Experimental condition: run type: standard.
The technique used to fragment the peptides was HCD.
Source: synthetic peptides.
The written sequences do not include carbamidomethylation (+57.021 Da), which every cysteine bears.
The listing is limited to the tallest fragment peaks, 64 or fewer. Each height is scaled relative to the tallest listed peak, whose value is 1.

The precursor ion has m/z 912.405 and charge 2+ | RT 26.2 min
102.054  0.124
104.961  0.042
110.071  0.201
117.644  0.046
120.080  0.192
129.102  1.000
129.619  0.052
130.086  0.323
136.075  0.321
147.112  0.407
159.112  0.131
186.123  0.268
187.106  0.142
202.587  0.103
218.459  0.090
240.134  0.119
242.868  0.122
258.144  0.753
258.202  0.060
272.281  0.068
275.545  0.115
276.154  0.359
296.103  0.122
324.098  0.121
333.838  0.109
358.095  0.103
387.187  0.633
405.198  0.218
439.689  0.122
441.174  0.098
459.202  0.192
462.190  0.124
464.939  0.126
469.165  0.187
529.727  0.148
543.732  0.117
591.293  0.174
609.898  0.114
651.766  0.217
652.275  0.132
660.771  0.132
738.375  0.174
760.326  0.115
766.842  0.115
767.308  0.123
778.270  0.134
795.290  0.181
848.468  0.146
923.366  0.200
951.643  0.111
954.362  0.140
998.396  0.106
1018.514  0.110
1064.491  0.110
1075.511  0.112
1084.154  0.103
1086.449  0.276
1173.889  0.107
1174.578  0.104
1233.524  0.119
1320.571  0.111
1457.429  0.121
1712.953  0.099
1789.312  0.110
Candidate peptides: {"KYGNHCYYFSVEEK": 0.99}
Formula: C83H114N20O25S
Monoisotopic mass: 1822.7985 Da
Share of listed intensity explained: 63%
Bond coverage: 9 of 13
Precursor neutral mass: 1822.795 Da
Order taken from the database: K1-Y2, G3-C6
Peak identities: 147.11 y1+, 276.15 y2+, 405.20 y3+, 591.29 y5+, 738.38 y6+, 1064.49 y8+, 766.84 y12++, 760.33 b6+, 923.37 b7+, 462.19 b7++, 1086.45 b8+, 543.73 b8++, 1233.52 b9+, 1320.57 b10+, 660.77 b10++, 129.10 y1-H2O+, 130.09 y1-NH3+, 258.14 y2-H2O+, 387.19 y3-H2O+, 651.77 b10-H2O++, 652.28 b10-NH3++, 159.11 int SV-CO, 187.11 int SV, 469.17 int GNHC, 102.05 imm(E), 110.07 imm(H), 120.08 imm(F), 136.08 imm(Y)